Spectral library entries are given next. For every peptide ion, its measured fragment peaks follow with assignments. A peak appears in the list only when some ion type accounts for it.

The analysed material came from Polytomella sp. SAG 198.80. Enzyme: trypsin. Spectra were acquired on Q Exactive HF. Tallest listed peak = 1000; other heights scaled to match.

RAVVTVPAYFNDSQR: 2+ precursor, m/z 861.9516
(136.075,11) immonium Y
(175.119,29) y1
(303.178,11) y2
(390.209,213) y3
(426.275,22) b4
(431.230,25) int VPAY
(505.239,12) y4
(510.305,16) b5-NH3
(527.331,19) b5
(598.402,101) a6
(602.253,19) y5-NH3
(609.378,27) b6-NH3
(626.398,139) b6
(794.488,51) b8
(853.438,1000) p-NH3++
(1080.473,100) y9-NH3
(1097.500,633) y9
(1297.616,223) y11
(1333.684,902) b12
(1396.662,119) y12
(1566.778,335) y14
ID confidence: firm